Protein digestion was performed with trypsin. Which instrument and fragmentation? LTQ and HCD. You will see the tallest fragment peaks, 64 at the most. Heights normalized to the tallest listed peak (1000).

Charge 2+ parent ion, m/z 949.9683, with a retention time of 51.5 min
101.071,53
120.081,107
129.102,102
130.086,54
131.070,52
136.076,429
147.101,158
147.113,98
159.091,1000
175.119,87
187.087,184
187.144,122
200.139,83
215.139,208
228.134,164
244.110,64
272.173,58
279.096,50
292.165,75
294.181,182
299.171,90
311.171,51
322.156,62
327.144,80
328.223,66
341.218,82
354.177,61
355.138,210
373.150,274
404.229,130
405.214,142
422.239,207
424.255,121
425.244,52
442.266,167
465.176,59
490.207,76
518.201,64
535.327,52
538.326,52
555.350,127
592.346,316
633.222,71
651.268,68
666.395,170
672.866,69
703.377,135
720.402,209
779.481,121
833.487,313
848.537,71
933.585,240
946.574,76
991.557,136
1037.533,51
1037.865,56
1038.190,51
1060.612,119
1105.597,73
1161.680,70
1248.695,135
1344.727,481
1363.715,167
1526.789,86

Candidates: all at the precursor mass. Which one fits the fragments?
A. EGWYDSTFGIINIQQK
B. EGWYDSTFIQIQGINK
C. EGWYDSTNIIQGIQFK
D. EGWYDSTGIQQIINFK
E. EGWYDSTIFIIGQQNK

Select C (EGWYDSTNIIQGIQFK). Totals of matched b and y ions: 7 for A, 7 for B, 13 for C, 8 for D and 7 for E.

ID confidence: 99%
Fragment annotation: 101.071 -> imm. Q | 120.081 -> imm. F | 129.102 -> y1-H2O+ | 130.086 -> y1-NH3+ | 136.076 -> imm. Y | 147.113 -> y1+ | 159.091 -> imm. W | 200.139 -> internal NI-CO | 228.134 -> internal NI | 244.110 -> internal GW | 279.096 -> internal YD | 294.181 -> y2+ | 299.171 -> internal IQG | 341.218 -> internal NII | 355.138 -> b3-H2O+ | 373.150 -> b3+ | 404.229 -> y3-H2O+ | 405.214 -> y3-NH3+ | 422.239 -> y3+ | 442.266 -> internal TNII | 465.176 -> internal WYD | 518.201 -> b4-H2O+ | 535.327 -> y4+ | 592.346 -> y5+ | 633.222 -> b5-H2O+ | 703.377 -> y6-NH3+ | 720.402 -> y6+ | 833.487 -> y7+ | 946.574 -> y8+ | 1060.612 -> y9+ | 1248.695 -> y11+ | 1363.715 -> y12+ | 1526.789 -> y13+